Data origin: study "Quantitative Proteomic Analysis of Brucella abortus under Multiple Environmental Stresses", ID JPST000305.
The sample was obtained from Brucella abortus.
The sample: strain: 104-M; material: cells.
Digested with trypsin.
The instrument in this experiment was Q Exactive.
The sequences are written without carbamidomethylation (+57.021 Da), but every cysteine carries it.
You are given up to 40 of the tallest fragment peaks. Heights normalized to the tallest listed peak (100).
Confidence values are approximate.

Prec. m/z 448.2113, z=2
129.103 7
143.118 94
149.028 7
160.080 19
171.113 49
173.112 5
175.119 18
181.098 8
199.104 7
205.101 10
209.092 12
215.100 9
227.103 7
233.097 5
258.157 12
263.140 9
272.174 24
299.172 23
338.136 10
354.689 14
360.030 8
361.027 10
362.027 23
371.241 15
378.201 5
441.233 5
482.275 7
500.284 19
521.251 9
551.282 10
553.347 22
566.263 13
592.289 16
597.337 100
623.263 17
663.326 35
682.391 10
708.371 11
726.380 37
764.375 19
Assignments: y1 +R at 175.119, y4 +NMT at 521.251, y5 +A at 592.289, y6 +A at 663.326, y7 +T at 764.375, b2 +MT at 233.097, y2-18 at 258.157, a2 at 205.101
ID: MTAANMTR
Conf.: secure
Modified residues: none
Molecular formula: C34H62N12O12S2
Monoisotopic mass: 894.4052 Da
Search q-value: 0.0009
From protein: Lipoprotein, hypothetical (BruAb1_2008, Q57AM4)
Position in protein: 190-197
Protein's organism: Brucella abortus
Precursor neutral mass: 894.408 Da